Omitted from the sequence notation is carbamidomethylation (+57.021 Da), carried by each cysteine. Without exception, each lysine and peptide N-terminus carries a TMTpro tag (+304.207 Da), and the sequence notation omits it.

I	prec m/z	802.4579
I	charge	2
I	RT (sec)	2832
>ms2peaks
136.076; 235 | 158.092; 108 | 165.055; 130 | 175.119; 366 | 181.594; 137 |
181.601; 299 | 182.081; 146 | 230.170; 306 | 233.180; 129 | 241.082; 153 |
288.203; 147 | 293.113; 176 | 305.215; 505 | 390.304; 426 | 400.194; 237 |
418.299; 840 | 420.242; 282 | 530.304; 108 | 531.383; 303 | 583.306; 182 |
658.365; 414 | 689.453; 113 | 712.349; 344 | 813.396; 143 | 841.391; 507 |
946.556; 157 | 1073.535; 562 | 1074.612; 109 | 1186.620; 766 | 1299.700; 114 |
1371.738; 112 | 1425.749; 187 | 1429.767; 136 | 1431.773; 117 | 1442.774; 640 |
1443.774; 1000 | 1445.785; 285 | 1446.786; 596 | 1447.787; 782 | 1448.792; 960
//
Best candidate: IIGTQEQLNQR [0.99]
Chemical formula: C62[13C]7H119N19[15N]2O22
Precursor mass error: -0.1 ppm
Explained intensity: 38%
Bond coverage: 6 of 10
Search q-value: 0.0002
Source protein: Spectrin beta chain (Sptbn2, Q68FG2)
Location: 929-939
Taxon: Mus musculus
Order not fixed by the main ion series: G3-T4, Q5-E6, L8-Q10
Ions assigned:
* 158.09 = y_1-NH3+
* 175.12 = y_1+
* 305.22 = cleaved tag
* 390.30 = a_1+
* 400.19 = y_3-NH3+
* 418.30 = b_1+
* 530.30 = y_4+
* 531.38 = b_2+
* 658.37 = y_5+
* 689.45 = b_4+
* 946.56 = b_6+
* 1073.54 = y_9+
* 1074.61 = b_7+
* 1186.62 = y_10+

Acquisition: Taxonomy: Mus musculus. Recorded for this sample: material: liver; mixed channels: liver from 8 mouse strains (129S1/SvImJ, A/J, C57BL/6J, CAST/EiJ, NOD/ShiLtJ, NZO/HlLtJ, PWK/PhJ, WSB/EiJ). The proteins had been digested by trypsin. Tandem mass spectra were obtained on Orbitrap Eclipse by means of HCD fragmentation.